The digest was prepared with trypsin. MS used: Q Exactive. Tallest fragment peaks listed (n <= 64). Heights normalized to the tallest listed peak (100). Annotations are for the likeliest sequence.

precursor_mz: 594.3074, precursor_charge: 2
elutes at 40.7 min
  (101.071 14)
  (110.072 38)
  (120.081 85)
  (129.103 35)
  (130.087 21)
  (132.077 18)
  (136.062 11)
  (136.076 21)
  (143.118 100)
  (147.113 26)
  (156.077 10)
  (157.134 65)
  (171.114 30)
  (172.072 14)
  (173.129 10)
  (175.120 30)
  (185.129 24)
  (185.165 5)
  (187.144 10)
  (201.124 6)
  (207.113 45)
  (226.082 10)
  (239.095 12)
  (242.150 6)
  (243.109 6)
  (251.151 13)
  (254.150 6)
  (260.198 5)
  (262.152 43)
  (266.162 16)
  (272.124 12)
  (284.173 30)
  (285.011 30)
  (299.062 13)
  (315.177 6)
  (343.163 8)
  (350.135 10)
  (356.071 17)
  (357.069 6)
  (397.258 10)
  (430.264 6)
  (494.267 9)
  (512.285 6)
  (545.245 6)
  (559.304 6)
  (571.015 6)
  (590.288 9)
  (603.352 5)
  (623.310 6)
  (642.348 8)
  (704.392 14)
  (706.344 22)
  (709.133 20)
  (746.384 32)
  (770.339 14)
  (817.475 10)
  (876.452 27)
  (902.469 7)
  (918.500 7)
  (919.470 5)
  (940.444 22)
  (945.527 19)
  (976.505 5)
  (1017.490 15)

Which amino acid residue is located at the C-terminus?
Lysine, K.

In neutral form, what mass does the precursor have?
Neutral mass: 1186.600 Da; formula: (m/z − 1.00728) × 2.

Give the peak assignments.
110.07 is H immonium, 120.08 is F immonium, 129.10 is y1-18, 130.09 is y1-17, 143.12 is a2, 147.11 is y1, 171.11 is b2, 266.16 is y2-18, 272.12 is int VDG, 284.17 is y2, 343.16 is b4, 350.14 is int SFD, 397.26 is y3, 512.29 is y4, 746.38 is y6, 902.47 is y8

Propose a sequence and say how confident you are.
{"AVDGVSFDLHK": 0.99}